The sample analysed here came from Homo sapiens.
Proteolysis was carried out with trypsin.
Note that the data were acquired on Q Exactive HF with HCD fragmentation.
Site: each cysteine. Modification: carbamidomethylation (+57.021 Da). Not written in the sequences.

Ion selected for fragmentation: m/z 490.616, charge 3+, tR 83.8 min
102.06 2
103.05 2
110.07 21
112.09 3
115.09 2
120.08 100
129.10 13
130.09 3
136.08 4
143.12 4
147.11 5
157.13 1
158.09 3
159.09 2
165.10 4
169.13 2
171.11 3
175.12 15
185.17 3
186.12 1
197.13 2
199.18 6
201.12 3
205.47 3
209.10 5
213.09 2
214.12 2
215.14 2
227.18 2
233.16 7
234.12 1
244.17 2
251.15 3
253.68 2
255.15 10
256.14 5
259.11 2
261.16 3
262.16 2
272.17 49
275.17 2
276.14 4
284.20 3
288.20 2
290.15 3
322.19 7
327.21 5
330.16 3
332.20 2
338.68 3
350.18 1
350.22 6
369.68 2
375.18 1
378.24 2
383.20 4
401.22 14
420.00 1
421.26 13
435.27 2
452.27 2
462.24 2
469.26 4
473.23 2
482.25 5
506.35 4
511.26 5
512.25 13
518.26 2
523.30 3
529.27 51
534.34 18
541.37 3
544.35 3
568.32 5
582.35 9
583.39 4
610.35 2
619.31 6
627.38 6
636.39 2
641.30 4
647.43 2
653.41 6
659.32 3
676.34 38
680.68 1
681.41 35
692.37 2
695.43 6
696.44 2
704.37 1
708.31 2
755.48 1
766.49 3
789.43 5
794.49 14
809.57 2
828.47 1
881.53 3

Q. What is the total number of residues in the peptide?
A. Its length is 12 residues.

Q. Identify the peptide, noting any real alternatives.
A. VLHALFLFQEPR
Reliability: almost certain

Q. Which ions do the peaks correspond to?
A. y1 175.12, y2 272.17, y3 401.22, y4 529.27, y5 676.34, y5^2 338.68, y6 789.43, b4 421.26, b5 534.34, b6 681.41, b7 794.49, y1-NH3 158.09, y2-NH3 255.15, y3-H2O 383.20, y4-H2O 511.26, y4-NH3 512.25, y4-H2O^2 256.14, y5-NH3 659.32, y5-NH3^2 330.16, b6-H2O^2 332.20, a2 185.17, a5 506.35, a6 653.41, int HA 209.10, int LF-CO 233.16, int LH 251.15, int LF 261.16, int FQ 276.14, int LHA 322.19, int LHAL 435.27, int HALF 469.26, imm. E 102.06, imm. H 110.07, imm. R-NH3 112.09, imm. F 120.08

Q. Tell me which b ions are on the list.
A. b4, b5, b6 and b7.

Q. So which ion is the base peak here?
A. At m/z 120.08: imm. F, corresponding to the immonium ion of phenylalanine.